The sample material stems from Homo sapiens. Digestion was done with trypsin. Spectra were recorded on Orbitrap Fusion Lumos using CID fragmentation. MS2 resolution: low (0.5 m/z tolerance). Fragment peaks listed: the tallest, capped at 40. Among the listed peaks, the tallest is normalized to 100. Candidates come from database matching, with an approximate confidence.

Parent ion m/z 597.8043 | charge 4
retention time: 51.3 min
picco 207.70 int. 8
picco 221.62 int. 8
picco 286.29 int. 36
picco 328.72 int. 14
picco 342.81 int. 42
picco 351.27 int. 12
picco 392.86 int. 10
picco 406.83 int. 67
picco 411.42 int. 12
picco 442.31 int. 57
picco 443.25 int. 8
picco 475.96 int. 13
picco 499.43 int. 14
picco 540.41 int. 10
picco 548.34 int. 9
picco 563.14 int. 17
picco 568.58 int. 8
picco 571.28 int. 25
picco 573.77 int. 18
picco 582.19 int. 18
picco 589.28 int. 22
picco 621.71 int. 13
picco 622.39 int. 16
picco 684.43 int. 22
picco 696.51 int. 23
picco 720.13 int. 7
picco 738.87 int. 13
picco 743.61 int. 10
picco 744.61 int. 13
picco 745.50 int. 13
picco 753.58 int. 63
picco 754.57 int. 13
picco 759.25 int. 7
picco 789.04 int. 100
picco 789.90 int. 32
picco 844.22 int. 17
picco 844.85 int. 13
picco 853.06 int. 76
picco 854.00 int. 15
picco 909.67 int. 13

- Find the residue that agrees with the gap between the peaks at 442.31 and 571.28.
  The distance between the peaks is 128.97, which fits the residue mass of glutamate (E), 129.04.

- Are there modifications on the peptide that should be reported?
  Yes, the peptide carries a TMTpro tag on the N-terminus, methylthio (MMTS) blocking on C7 and a TMTpro tag on K12.

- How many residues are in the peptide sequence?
  It has 14 residues.

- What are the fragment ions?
  y_4^2 at 411.42, y_5^2 at 475.96, y_6^2 at 540.41, y_7^2 at 621.71, y_8^2 at 696.51, y_9^2 at 753.58, y_10^2 at 789.04, y_11^2 at 853.06, y_12^2 at 909.67, b_1 at 442.31, b_1^2 at 221.62, b_2 at 571.28, b_2^2 at 286.29, b_3 at 684.43, b_3^2 at 342.81, b_4^2 at 406.83, b_6^2 at 499.43, b_7^2 at 573.77, b_9^2 at 720.13, b_13^3 at 738.87, y_9-H2O^2 at 744.61, b_1+i at 443.25

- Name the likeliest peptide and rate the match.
  [TMTpro]-HELQANC[Methylthio]YEEVK[TMTpro]DR
Confidence in the match: 0.99